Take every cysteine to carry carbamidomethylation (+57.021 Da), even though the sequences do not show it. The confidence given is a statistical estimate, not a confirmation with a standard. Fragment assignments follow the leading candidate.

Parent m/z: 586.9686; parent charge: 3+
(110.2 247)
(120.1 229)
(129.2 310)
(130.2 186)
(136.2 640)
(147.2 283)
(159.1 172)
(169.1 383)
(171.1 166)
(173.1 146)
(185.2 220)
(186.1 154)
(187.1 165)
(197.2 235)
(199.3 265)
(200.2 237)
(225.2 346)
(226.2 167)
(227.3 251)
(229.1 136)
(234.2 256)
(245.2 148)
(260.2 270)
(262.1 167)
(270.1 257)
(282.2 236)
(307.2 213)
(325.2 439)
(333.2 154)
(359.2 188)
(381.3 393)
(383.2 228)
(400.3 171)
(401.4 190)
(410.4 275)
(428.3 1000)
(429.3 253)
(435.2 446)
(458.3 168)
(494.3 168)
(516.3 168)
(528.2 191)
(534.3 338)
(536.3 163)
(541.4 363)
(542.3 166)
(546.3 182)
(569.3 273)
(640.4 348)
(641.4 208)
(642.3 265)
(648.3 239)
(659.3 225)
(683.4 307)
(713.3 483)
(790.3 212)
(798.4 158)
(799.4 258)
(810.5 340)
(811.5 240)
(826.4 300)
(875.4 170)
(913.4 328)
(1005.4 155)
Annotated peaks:
imm. F: 120.1
y1-H2O: 129.2
imm. Y: 136.2
y1: 147.2
y2: 234.2
b3-H2O: 307.2
b3: 325.2
y3: 381.3
b8-H2O++: 458.3
y4: 528.2
b5: 569.3
y5: 642.3
b6: 683.4
y6: 713.3
y7: 826.4
y8: 913.4
Interpretation: KPVPM(+15.99)NYSLANFFSK
Posterior probability: 99%
Not ruled out: n/a
Calculated mass: 1757.8811 Da
Matched intensity: 31%
Bond coverage: 11 of 14
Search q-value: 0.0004
Precursor neutral mass: 1757.884 Da
Order not fixed by the main ion series: K1-V3, P4-M5

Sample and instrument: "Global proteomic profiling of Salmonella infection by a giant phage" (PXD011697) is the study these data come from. Sample from Salmonella phage SPN3US. Recorded for this sample: material: cells; medium: M9CA medium with glucose. Peptides were generated by digestion with trypsin. MS/MS acquired on Orbitrap Fusion Lumos. MS2 resolution: low (0.5 m/z tolerance).